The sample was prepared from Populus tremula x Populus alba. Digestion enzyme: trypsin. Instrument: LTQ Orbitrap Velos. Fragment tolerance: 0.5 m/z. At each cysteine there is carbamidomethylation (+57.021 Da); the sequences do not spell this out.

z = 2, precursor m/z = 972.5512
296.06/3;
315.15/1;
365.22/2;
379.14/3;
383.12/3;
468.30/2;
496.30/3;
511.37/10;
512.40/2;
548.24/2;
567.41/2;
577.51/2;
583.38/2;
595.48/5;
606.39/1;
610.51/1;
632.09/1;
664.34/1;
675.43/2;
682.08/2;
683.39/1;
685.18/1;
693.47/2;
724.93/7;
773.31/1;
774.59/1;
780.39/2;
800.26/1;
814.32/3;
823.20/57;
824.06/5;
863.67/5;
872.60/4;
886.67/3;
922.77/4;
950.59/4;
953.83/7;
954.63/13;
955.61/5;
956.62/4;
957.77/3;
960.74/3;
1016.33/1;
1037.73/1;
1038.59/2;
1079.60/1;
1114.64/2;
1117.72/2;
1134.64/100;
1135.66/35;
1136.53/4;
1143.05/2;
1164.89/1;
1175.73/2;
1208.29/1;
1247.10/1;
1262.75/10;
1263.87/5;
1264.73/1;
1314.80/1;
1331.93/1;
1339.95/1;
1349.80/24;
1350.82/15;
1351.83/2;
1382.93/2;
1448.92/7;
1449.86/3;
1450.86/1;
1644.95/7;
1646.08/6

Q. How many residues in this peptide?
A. 19 residues.

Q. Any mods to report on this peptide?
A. The answer is no.

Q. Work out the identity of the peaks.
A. 1134.64: y11 | 823.20: y16^2 | 1135.66: y11 iso1 | 1349.80: y13 | 1350.82: y13 iso1 | 1262.75: y12 | 1644.95: y16 | 724.93: y14^2 | 1448.92: y14 | 1646.08: y16 iso1 | 595.48: b6 | 1263.87: y12 iso1 | 872.60: y17^2 | 950.59: y9 | 1449.86: y14 iso1 | 496.30: b5 | 1117.72: y11-17 | 693.47: y6 | 606.39: y5

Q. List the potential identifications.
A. SLVPVVSKPSSGLSFGNIR
Reliability: confident